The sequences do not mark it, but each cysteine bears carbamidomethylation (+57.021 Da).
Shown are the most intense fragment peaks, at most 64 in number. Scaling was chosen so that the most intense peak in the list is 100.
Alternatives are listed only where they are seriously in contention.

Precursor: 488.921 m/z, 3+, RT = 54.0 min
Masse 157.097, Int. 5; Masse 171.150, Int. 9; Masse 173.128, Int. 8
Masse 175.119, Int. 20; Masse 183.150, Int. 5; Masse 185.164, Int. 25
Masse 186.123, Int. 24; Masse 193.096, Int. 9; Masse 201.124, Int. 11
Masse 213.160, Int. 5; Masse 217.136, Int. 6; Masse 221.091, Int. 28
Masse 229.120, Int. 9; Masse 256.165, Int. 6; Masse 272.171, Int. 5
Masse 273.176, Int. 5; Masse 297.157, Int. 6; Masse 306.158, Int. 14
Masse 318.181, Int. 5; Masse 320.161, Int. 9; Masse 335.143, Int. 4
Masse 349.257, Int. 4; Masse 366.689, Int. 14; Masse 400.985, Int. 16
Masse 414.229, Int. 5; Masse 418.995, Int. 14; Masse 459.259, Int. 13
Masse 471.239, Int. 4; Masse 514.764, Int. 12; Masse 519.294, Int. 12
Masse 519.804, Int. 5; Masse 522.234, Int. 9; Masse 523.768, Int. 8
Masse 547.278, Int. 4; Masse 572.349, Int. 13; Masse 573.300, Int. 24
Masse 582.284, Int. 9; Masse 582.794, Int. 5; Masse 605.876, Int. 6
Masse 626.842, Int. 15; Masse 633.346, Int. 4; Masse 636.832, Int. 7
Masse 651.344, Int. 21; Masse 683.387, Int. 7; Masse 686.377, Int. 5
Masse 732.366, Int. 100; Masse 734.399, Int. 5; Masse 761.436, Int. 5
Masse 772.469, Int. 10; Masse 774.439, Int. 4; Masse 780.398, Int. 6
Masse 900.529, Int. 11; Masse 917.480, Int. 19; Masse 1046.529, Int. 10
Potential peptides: {"YGVVEGKPLSEMR": "firm, 99%"}
Modified residues: none; Theoretical neutral mass: 1463.7442 Da; Explained intensity: 56%; Bond coverage: 9 of 12; Organism: Cricetulus griseus; Precursor neutral mass: 1463.741 Da; Order not shown by the fragments: G6-K7, P8-L9, S10-E11
Assigned peaks: y6 = 732.366, b2 = 221.091, internal-GK = 186.123, y10 2+ = 573.300, y12 2+ = 651.344, y1 = 175.119, y8 = 917.480, y6 2+ = 366.689, y2 = 306.158, y9-H2O 2+ = 514.764, internal-LS = 201.124, y9 = 1046.529, y4 = 522.234, b3 = 320.161, a2 = 193.096, internal-LS-CO = 173.128, y9 2+ = 523.768, internal-GVV = 256.165, internal-GV = 157.097

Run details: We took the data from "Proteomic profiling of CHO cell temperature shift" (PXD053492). The specimen is from Cricetulus griseus. Experimental condition: strain: CHO-K1 (monoclonal antibody producing); material: cells; medium: SFM-II; treatment: temperature shift to 31 °C. Digestion of the proteins employed trypsin. Acquired on Orbitrap Eclipse with HCD.